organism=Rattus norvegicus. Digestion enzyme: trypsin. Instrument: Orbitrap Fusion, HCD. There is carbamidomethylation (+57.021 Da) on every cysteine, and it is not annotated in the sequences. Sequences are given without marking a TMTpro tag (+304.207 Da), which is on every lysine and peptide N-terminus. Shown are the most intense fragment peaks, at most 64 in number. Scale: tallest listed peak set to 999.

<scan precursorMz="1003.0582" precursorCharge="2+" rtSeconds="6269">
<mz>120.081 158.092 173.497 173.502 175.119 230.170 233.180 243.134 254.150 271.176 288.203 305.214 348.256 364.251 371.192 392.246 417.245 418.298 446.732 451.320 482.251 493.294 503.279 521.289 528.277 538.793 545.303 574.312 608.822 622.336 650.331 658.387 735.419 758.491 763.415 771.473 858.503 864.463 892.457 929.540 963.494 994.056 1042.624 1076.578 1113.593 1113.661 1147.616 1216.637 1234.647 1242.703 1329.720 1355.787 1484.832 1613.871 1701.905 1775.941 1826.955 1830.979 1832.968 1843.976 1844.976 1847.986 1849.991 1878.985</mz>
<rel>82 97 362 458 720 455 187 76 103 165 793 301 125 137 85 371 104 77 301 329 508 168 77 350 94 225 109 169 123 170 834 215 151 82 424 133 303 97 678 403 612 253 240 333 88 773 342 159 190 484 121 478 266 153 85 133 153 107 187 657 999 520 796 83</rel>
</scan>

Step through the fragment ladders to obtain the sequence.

At charge 2+, a precursor m/z of 1003.0582 gives a neutral mass of 2004.102 Da.

y fragments, read from the C-terminus, starting with one water and one proton (19.018):
y1 175.119: +156.101 = R
y2 288.203: +113.084 = L/I
y3 417.245: +129.042 = E
y4 545.303: +128.058 = Q
y5 658.387: +113.084 = L/I
y6 771.473: +113.086 = L/I
y7 858.503: +87.030 = S
y8 929.540: +71.037 = A
y9 1042.624: +113.084 = L/I
y10 1113.661: +71.037 = A
y11 1242.703: +129.042 = E
y12 1355.787: +113.084 = L/I
y13 1484.832: +129.045 = E
y14 1613.871: +129.039 = E
From the last y ion to the whole peptide (MH+): 391.24 = S with the terminal +304.21

b series, read from the N-terminus, beginning at a proton (1.007):
b1 392.246: +391.239 = S with the terminal +304.21
b2 521.289: +129.043 = E
b3 650.331: +129.042 = E
b4 763.415: +113.084 = L/I
b5 892.457: +129.042 = E
b6 963.494: +71.037 = A
b7 1076.578: +113.084 = L/I
b8 1147.616: +71.038 = A
b9 1234.647: +87.031 = S

Match: SEELEALASLLQELR, calculated mass 2004.106 Da. The mass differences alone cannot distinguish L from I.

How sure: near certain, 99%
Labelled peaks: y1-NH3 at 158.092; y1 at 175.119; internal EL at 243.134; y2-NH3 at 271.176; y2 at 288.203; intact tag at 305.214; a1 at 364.251; internal LQE at 371.192; b1 at 392.246; y3 at 417.245; a2 at 493.294; b2-H2O at 503.279; b2 at 521.289; y4-NH3 at 528.277; y4 at 545.303; a3 at 622.336; b3 at 650.331; y5 at 658.387; a4 at 735.419; b4 at 763.415; y6 at 771.473; y7 at 858.503; a5 at 864.463; b5 at 892.457; y8 at 929.540; b6 at 963.494; precursor-H2O^2 at 994.056; y9 at 1042.624; b7 at 1076.578; y10 at 1113.661; b8 at 1147.616; b9-H2O at 1216.637; b9 at 1234.647; y11 at 1242.703; b10-H2O at 1329.720; y12 at 1355.787; y13 at 1484.832; y14 at 1613.871